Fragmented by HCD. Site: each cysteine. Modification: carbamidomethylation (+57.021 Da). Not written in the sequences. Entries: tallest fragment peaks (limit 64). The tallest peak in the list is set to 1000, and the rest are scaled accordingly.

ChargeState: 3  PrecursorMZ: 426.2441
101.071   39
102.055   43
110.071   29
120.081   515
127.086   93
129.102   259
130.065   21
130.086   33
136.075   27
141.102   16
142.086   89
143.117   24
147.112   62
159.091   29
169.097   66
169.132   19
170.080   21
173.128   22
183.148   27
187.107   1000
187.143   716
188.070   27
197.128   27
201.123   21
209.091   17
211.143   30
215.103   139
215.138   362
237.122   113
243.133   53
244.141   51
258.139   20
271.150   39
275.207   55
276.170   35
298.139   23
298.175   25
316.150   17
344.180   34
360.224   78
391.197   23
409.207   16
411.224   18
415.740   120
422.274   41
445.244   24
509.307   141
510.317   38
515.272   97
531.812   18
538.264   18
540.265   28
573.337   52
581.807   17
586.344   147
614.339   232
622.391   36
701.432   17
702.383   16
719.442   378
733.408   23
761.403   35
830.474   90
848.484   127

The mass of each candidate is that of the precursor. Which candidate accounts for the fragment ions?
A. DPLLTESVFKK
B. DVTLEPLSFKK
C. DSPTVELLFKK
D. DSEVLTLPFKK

DVTLEPLSFKK, option B.

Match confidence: 99%
Peak assignments:
102.055,E immonium
120.081,F immonium
129.102,y1-H2O
130.086,y1-NH3
147.112,y1
173.128,VT-CO internal
183.148,PL-CO internal
187.107,a2
187.143,TL-CO internal
197.128,TL-H2O internal
201.123,VT internal
211.143,PL internal
215.103,b2
215.138,TL internal
243.133,LE internal
275.207,y2
276.170,FK internal
298.139,b3-H2O
298.175,PLS internal
316.150,b3
344.180,TLE internal
360.224,y6++
411.224,b4-H2O
415.740,y7-H2O++
422.274,y3
445.244,PLSF internal
509.307,y4
531.812,y9++
540.265,b5-H2O
573.337,PLSFK internal
622.391,y5
701.432,y6-H2O
719.442,y6
830.474,y7-H2O
848.484,y7